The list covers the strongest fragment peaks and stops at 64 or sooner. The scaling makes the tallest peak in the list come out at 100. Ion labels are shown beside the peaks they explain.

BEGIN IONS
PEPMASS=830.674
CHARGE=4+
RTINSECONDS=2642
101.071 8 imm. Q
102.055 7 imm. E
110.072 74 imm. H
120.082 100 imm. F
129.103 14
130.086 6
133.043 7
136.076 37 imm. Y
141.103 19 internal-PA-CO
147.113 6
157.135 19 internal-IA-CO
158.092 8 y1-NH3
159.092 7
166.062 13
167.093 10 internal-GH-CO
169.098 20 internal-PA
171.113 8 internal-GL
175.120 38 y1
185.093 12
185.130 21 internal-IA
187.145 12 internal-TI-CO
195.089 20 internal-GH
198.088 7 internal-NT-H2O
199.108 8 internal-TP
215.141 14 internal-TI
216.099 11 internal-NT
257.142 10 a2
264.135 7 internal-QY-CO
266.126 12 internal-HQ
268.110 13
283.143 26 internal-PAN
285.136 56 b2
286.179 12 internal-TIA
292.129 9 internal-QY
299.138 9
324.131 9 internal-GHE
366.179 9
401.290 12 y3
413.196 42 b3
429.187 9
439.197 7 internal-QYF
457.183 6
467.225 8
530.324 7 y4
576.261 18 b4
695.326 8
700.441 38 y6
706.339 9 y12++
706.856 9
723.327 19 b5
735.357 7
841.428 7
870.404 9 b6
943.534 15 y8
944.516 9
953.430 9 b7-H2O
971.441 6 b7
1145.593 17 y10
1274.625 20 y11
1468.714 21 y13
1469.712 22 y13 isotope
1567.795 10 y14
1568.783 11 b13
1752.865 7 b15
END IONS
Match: FHQYFFTPANTTIALVGHESDQDGLELLR
Certainty: 99%
Competing matches: none
Modifications: none | Formula: C151H223N39O46 | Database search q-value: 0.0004 | Observed mass: 3318.667 Da

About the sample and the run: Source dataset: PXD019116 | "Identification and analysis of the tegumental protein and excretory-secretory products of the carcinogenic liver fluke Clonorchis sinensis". Species in the dataset: Rattus norvegicus and Clonorchis sinensis. The enzyme used for digestion was trypsin. Tandem mass spectra were obtained on LTQ Orbitrap Elite.